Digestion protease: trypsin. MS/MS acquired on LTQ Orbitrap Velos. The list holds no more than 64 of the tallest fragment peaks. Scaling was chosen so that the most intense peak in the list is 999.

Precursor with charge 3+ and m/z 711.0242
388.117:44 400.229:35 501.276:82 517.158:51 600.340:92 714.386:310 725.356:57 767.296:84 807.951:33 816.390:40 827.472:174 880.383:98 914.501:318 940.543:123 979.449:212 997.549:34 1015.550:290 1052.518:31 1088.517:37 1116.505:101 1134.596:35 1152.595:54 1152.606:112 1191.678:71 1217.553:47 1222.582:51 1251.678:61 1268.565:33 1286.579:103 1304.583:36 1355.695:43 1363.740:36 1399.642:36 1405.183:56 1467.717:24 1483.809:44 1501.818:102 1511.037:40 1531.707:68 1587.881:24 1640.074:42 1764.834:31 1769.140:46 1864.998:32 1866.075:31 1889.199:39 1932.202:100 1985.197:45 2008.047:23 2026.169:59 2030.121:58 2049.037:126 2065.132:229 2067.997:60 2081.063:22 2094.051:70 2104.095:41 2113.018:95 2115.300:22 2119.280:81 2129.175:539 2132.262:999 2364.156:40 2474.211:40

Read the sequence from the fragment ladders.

Taking the precursor at m/z 711.0242 with its charge of 3+, we get a neutral mass of 2130.051 Da.

y ladder (C-terminus first), start = water + proton (19.018):
y? 400.229: +381.211 = a gap, not read here
y? 501.276: +101.047 = T
y? 600.340: +99.064 = V
y? 714.386: +114.046 = N
y? 827.472: +113.086 = L/I
y? 914.501: +87.029 = S
y? 1015.550: +101.049 = T
y? 1152.606: +137.056 = H
y? 1251.678: +99.072 = V
y? 1501.818: +250.140 = tentatively H + L/I, order unknown
Subtract the last y ion from the whole peptide (MH+): 629.24 = a gap, not read here

The b ions, taken from the N-terminus, build up from a proton (1.007):
b? 388.117: +387.110 = a gap, not read here
b? 517.158: +129.041 = E
b? 767.296: +250.138 = tentatively H + L/I, order unknown
b? 880.383: +113.087 = L/I
b? 979.449: +99.066 = V
b? 1116.505: +137.056 = H
b? 1217.553: +101.048 = T
b? 1304.583: +87.030 = S
b? 1531.707: +227.124 = tentatively A + R, or L/I + N, or Q + V, order unknown

From b 517.158, y 1501.818 and the neutral mass: 113.09 = L/I
From b 767.296, y 1501.818 and the neutral mass: 137.05 = H

That gives <387.110>ELHLVHTSLNVT<381.211>; these steps do not settle the rest. L = Leu or Ile.

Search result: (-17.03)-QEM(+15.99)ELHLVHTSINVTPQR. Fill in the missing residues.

387.110 = (-17.03)-QEM(+15.99) (calculated 387.110)
381.211 = PQR (calculated 381.212)
The peptide's calculated mass is 2130.053 Da.

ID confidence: confident
Annotation: 388.117 [b3], 400.229 [y3], 501.276 [y4], 517.158 [b4], 600.340 [y5], 714.386 [y6], 767.296 [b6], 807.951 [y14(2+)], 816.390 [b7-CH4SO], 827.472 [y7], 880.383 [b7], 914.501 [y8], 979.449 [b8], 997.549 [y9-H2O], 1015.550 [y9], 1052.518 [b9-CH4SO], 1088.517 [a9], 1116.505 [b9], 1134.596 [y10-H2O], 1152.606 [y10], 1217.553 [b10], 1251.678 [y11], 1286.579 [b11-H2O], 1304.583 [b11], 1467.717 [b13-CH4SO], 1483.809 [y13-H2O], 1501.818 [y13], 1531.707 [b13]